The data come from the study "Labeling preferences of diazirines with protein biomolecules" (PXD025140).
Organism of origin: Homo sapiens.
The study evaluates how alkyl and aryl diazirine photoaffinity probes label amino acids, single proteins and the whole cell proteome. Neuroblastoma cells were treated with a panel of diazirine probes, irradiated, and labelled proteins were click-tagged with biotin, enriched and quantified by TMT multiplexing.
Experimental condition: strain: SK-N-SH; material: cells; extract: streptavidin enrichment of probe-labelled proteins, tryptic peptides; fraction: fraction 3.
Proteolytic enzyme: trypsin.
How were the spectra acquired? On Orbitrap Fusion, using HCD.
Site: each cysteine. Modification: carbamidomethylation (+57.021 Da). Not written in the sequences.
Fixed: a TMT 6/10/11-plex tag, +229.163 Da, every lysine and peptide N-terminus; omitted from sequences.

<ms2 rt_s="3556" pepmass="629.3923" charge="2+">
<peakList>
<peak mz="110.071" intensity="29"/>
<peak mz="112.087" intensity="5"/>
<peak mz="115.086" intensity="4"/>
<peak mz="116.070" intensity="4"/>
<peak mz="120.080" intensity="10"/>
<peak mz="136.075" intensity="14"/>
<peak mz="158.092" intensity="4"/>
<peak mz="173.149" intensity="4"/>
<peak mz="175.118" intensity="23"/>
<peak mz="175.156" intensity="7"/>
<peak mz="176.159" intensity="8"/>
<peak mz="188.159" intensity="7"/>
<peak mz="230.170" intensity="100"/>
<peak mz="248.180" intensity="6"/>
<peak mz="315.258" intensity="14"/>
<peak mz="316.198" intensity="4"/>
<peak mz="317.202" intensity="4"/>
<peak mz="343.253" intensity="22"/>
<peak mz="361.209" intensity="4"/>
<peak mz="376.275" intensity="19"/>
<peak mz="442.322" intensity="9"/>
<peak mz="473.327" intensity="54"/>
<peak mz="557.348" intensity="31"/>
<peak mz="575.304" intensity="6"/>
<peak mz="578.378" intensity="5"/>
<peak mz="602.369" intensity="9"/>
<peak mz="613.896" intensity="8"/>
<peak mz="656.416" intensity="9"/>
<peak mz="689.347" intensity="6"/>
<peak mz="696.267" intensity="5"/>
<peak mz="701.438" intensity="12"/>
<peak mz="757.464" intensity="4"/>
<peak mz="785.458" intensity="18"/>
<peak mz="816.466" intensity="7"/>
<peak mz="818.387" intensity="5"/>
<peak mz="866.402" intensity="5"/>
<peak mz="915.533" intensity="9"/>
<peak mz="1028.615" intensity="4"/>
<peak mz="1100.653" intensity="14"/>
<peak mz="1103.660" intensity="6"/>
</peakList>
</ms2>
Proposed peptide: LVDVEPK
ID confidence: confident
Calculated monoisotopic mass: 1256.7746 Da | Precursor mass error: -3.6 ppm | Bond coverage: 6 of 6 | Cleavage: one end was not made by the enzyme
What each peak is: 230.170 = whole tag, 473.327 = y2, 557.348 = b3, 343.253 = b1, 376.275 = y1, 785.458 = b5, 315.258 = a1, 701.438 = y4, 656.416 = b4, 602.369 = y3, 915.533 = y6, 442.322 = b2, 816.466 = y5, 757.464 = a5